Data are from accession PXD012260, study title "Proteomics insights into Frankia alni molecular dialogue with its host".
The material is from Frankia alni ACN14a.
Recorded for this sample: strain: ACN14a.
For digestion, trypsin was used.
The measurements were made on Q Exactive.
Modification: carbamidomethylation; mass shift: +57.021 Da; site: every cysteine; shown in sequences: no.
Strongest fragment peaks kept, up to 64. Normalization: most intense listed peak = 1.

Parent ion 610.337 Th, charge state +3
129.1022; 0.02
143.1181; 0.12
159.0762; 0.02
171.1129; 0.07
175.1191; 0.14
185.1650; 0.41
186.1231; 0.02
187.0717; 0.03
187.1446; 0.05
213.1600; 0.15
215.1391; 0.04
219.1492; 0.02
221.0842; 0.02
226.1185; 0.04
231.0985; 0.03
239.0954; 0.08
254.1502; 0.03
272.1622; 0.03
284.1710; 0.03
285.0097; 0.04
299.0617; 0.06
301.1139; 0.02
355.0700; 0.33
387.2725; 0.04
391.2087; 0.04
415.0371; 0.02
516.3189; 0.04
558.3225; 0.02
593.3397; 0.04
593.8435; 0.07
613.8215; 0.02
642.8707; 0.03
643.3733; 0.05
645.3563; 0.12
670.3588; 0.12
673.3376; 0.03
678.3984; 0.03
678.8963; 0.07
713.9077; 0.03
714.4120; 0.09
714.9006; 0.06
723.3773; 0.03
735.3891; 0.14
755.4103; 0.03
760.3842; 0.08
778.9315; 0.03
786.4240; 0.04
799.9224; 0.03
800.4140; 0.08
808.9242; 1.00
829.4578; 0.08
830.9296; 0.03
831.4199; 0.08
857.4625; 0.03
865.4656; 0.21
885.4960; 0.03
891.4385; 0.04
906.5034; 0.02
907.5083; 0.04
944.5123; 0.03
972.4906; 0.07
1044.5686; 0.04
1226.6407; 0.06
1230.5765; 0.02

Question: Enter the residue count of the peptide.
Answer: 16 amino acid residues.

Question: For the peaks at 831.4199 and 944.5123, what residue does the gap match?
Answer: The difference is 113.0924, which corresponds to leucine or isoleucine (L/I), residue mass 113.0841.

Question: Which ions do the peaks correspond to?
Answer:
175.1191 y1
387.2725 y3
516.3189 y4
645.3563 y5
760.3842 y6
831.4199 y7
944.5123 y8
1226.6407 y11
613.8215 y11²⁺
735.3891 y13²⁺
808.9242 y14²⁺
865.4656 y15²⁺
213.1600 b2
885.4960 b8
799.9224 y14-H2O²⁺
800.4140 y14-NH3²⁺
185.1650 a2
159.0762 AD-CO internal
187.0717 AD internal
391.2087 FSR internal

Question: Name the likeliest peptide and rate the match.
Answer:
  VLFSRPGQLADEEIVR | secure